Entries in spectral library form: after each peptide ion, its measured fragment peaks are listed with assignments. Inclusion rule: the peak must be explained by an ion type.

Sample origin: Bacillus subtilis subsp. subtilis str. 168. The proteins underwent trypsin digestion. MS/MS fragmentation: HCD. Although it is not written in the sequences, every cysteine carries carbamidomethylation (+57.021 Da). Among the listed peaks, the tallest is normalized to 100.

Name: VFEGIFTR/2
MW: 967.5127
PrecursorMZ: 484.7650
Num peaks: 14
72.082 58 imm(V)
86.097 3 imm(L/I)
102.056 3 imm(E)
120.081 100 imm(F)
175.120 14 y1
219.149 59 a2
247.144 18 b2
249.123 6 int(FT)
259.140 5 y2-NH3
423.237 12 y3
536.316 3 y4
593.343 35 y5
722.384 41 y6
869.447 14 y7
Estimated probability: 0.99

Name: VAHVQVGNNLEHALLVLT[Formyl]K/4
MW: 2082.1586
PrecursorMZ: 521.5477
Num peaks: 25
147.113 17 y1
181.109 9 int(AH-CO)
200.139 12 int(VQ-CO)
209.104 59 int(AH)
209.139 9 int(HV-CO)
228.135 12 int(VQ)
229.093 9 int(NN)
237.134 15 int(HV)
258.145 43 y2-H2O
276.156 22 y2
290.160 10 b3-H2O
308.172 100 b3
365.193 9 int(HVQ)
379.242 9 a4
389.240 31 y3
407.240 34 b4
488.310 27 y4
507.304 9 a5
535.298 57 b5
601.392 16 y5
634.367 9 b6
714.479 13 y6
785.519 19 y7
922.573 23 y8
1051.612 10 y9
Estimated probability: 0.90

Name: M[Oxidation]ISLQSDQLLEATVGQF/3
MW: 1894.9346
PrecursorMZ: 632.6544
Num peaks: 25
166.087 100 y1
173.092 11 int(AT)
173.129 18 int(IS-CO)
186.088 59 int(GQ)
201.123 37 int(IS)
203.066 12 int(SD)
233.132 87 a2
243.134 36 int(LE)
244.092 13 int(DQ)
261.126 58 b2
276.134 34 y2-H2O
277.119 72 y2-NH3
284.123 35 int(EAT-H2O)
302.133 11 int(EAT)
314.171 11 int(LEA)
330.149 18 b3-H2O
331.124 14 int(QSD)
334.140 20 y3-NH3
348.157 17 b3
351.164 16 y3
443.232 33 b4-H2O
589.297 40 b5
791.366 14 b7
919.421 69 b8
1032.491 51 b9
Estimated probability: 0.99